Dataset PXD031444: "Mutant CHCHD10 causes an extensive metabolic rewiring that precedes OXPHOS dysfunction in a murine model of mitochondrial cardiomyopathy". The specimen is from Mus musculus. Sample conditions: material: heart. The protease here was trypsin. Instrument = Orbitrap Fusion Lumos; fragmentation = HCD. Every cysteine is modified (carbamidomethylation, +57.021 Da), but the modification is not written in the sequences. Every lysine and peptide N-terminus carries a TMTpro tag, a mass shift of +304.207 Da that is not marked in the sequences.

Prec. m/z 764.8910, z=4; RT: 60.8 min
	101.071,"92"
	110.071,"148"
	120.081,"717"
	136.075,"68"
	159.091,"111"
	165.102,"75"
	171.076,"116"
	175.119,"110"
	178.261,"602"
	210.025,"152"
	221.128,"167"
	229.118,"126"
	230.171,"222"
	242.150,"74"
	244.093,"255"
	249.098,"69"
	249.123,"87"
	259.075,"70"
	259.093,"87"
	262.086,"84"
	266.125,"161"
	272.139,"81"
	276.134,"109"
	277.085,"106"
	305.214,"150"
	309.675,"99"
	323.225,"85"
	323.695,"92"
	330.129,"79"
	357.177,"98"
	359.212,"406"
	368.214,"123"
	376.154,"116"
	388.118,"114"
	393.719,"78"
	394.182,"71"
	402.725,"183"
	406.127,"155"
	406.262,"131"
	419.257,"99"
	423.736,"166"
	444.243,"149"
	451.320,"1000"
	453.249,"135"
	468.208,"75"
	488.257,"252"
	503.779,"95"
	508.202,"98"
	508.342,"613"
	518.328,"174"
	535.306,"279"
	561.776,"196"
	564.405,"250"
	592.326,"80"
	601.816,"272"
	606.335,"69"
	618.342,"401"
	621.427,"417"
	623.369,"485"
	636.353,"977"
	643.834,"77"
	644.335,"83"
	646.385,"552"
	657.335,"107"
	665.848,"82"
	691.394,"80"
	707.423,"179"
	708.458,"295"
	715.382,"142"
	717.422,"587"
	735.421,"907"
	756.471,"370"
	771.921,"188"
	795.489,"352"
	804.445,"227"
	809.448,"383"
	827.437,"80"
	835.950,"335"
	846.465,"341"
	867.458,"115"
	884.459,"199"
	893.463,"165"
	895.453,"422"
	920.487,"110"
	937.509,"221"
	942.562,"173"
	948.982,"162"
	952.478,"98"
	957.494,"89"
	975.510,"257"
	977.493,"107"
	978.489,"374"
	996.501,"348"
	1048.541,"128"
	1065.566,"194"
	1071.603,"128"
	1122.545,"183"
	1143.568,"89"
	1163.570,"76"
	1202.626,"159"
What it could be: {"TETVCTFQDGALVQHQQWDGK": "99%"}
Modified residues: only the fixed ones | Intensity explained: 55% | Bond coverage: 19 of 20 | Source protein: Fatty acid-binding protein 5 (Fabp5, Q05816) | Protein's organism: Mus musculus | Measured neutral mass: 3055.535 Da | Residues whose order the peaks leave open: G10-A11
Annotated peaks:
- y1, 451.320
- b3, 636.353
- b4, 735.421
- Imm-F, 120.081
- y2, 508.342
- y3, 623.369
- b5, 895.453
- b3-H2O, 618.342
- y4, 809.448
- b6-H2O, 978.489
- b6, 996.501
- y12^2, 835.950
- b2, 535.306
- y7^2, 601.816
- QD internal, 244.093
- y5, 937.509
- y13-H2O^2, 884.459
- y6, 1065.566
- y10^2, 771.921
- a4, 707.423
- TF-CO internal, 221.128
- y13^2, 893.463
- y14-NH3^2, 948.982
- QH internal, 266.125
- y7, 1202.626
- cleaved tag, 305.214
- Imm-H, 110.071
- y9^2, 715.382
- b1, 406.262
- y6-NH3, 1048.541
- a5, 867.458
- Imm-W, 159.091
- y5-NH3, 920.487
- FQ internal, 276.134
- y8-NH3^2, 657.335
- DGAL internal, 357.177
- Imm-Q, 101.071
- b7, 1143.568
- y14^2, 957.494
- TF internal, 249.123
- CT internal, 262.086
- y8^2, 665.848
- y12-NH3^2, 827.437
- GAL internal, 242.150
- QHQ internal, 394.182